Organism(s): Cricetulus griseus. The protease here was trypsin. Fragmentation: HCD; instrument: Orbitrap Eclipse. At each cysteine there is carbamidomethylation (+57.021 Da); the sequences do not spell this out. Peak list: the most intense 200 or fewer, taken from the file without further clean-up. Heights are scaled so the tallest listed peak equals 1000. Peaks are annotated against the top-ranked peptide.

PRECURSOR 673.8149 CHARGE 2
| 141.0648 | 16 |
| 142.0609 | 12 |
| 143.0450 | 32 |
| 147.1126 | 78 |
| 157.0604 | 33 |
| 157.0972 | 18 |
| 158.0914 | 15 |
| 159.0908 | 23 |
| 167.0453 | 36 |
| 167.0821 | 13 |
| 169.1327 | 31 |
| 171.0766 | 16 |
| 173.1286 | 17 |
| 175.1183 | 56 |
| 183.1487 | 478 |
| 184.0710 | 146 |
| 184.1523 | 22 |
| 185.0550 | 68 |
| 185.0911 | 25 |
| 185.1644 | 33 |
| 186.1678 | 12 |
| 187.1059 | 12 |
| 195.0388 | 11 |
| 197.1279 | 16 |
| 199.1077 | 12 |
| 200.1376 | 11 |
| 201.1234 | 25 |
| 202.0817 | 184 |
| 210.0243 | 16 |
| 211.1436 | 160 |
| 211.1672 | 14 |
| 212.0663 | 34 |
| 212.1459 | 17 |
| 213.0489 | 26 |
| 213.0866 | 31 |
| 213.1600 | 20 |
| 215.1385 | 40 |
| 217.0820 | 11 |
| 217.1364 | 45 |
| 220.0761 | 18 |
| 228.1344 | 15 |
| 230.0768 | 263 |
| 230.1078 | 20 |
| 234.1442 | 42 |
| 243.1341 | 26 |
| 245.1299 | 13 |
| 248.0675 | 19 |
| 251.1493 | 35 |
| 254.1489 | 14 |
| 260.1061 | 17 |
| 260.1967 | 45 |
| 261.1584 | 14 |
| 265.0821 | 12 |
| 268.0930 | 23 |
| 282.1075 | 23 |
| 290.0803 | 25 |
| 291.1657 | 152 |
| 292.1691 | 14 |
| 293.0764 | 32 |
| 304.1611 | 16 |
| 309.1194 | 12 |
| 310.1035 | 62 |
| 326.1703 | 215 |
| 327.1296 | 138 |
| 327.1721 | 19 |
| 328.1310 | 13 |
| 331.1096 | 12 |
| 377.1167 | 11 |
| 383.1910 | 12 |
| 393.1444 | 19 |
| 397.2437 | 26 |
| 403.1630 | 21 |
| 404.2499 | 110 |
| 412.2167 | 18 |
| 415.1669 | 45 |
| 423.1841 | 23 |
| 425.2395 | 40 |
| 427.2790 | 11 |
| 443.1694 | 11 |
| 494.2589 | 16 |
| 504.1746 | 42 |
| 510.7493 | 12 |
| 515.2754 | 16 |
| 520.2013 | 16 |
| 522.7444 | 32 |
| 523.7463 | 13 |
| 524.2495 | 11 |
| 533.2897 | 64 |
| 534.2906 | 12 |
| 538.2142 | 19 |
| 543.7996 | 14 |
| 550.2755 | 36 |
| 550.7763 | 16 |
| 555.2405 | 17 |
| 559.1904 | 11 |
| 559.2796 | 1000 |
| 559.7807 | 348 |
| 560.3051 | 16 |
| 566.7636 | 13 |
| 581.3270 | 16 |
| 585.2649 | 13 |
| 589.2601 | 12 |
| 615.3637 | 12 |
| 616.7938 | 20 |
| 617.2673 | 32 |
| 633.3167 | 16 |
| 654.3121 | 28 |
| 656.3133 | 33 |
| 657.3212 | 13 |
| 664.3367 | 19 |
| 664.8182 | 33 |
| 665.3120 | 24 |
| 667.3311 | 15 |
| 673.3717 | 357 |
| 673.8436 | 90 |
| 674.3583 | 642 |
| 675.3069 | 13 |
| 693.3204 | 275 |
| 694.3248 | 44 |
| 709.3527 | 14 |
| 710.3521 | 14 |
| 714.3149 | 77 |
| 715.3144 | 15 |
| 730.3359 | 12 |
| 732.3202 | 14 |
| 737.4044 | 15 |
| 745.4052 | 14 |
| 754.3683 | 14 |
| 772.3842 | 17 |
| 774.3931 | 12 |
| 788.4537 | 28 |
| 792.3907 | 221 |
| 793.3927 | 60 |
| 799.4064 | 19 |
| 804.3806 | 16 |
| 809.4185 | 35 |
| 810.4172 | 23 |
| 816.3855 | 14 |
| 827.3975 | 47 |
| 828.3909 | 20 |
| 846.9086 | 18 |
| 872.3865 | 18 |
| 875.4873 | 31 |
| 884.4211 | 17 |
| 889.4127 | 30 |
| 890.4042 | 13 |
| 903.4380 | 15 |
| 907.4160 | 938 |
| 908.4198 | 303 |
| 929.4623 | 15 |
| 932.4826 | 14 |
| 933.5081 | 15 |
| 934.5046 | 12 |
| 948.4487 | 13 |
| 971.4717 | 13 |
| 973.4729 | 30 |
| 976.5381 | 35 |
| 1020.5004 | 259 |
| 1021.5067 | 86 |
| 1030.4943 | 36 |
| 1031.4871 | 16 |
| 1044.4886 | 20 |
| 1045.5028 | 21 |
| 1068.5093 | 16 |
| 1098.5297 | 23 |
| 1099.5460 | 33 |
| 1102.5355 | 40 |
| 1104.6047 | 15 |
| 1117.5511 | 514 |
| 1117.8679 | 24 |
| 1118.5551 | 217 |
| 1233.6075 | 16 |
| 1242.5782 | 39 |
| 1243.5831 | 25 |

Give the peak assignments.
147.1126 [y1 +K] | 234.1442 [y2 +S] | 291.1657 [y3 +G] | 404.2499 [y4 +I] | 533.2897 [y5 +E] | 693.3204 [y6 +C] | 792.3907 [y7 +V] | 907.4160 [y8 +D] | 1020.5004 [y9 +I] | 510.7493 [y9++] | 1117.5511 [y10 +P] | 559.2796 [y10++] | 616.7938 [y11++ +D] | 230.0768 [b2 +ND] | 327.1296 [b3 +P] | 555.2405 [b5 +ID] | 654.3121 [b6 +V] | 889.4127 [y8-H2O] | 1099.5460 [y10-H2O] | 550.2755 [y10-H2O++] | 212.0663 [b2-H2O] | 213.0489 [b2-NH3] | 309.1194 [b3-H2O] | 310.1035 [b3-NH3] | 423.1841 [b4-NH3] | 538.2142 [b5-NH3] | 202.0817 [a2] | 183.1487 [int PI-CO] | 185.0911 [int DP-CO] | 211.1436 [int PI] | 213.0866 [int DP] | 215.1385 [int EI-CO] | 243.1341 [int EI] | 260.1061 [int VC] | 290.0803 [int CE] | 326.1703 [int DPI] | 403.1630 [int CEI] | 425.2395 [int PIDV] | 504.1746 [int DVCE] | 585.2649 [int PIDVC] | 714.3149 [int PIDVCE] | 184.1523 [int PI-CO isotope] | 212.1459 [int PI isotope] | 292.1691 [y3 isotope] | 327.1721 [int DPI isotope] | 328.1310 [b3 isotope] | 534.2906 [y5 isotope] | 550.7763 [y10-H2O++ isotope] | 559.7807 [y10++ isotope] | 694.3248 [y6 isotope] | 715.3144 [int PIDVCE isotope] | 793.3927 [y7 isotope] | 908.4198 [y8 isotope] | 1021.5067 [y9 isotope] | 1118.5551 [y10 isotope]

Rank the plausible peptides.
NDPIDVCEIGSK (confidence 0.99)

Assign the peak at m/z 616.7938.
Peak at m/z 616.7938, assigned y11++: the last 11 residues (DPIDVCEIGSK), charge 2+.

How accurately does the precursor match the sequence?
Referenced to the computed m/z of 673.8165, the error is -2.3 ppm.

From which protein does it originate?
inorganic diphosphatase (LOC100756805, A0A8C2M1F1), residues 160 to 171 (not unique: other genes encoding it, 3).